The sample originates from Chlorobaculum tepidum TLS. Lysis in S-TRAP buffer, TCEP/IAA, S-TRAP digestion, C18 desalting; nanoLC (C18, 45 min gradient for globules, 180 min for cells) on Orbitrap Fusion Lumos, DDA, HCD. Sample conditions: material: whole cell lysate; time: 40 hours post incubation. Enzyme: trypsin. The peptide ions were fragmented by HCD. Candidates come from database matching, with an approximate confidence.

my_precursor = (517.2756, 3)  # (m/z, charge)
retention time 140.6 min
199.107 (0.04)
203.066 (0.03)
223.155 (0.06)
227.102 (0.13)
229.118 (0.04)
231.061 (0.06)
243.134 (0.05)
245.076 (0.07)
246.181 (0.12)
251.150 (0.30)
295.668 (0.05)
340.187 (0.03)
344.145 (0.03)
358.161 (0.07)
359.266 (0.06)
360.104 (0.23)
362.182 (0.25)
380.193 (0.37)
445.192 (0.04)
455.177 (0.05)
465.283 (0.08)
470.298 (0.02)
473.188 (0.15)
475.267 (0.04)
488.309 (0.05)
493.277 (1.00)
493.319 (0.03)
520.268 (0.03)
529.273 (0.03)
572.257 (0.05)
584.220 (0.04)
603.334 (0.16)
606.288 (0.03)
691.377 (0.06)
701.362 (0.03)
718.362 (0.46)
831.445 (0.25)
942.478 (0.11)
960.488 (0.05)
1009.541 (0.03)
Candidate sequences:
1. HLELPELDDELVK, 99%
Modified residues: none
Molecular formula: C69H112N16O24
Error: +0.9 ppm
Explained intensity: 93%
Bond coverage: 10 of 12
Protein's organism: Chlorobaculum tepidum
Precursor neutral mass: 1548.805 Da
Matched peaks: y2 246.181, y3 359.266, y4 488.309, y5 603.334, y6 718.362, y7 831.445, y8 960.488, y9++ 529.273, b2 251.150, b3 380.193, b4 493.277, b5++ 295.668, y4-H2O 470.298, y8-H2O 942.478, y9-H2O++ 520.268, b3-H2O 362.182, b4-H2O 475.267, b6-H2O 701.362, a2 223.155, a4 465.283, int. PE-CO 199.107, int. DD-CO 203.066, int. PE 227.102, int. LD 229.118, int. DD 231.061, int. LE 243.134, int. DE 245.076, int. ELP 340.187, int. LDD 344.145, int. ELD 358.161, int. DDE 360.104, int. ELDD 473.188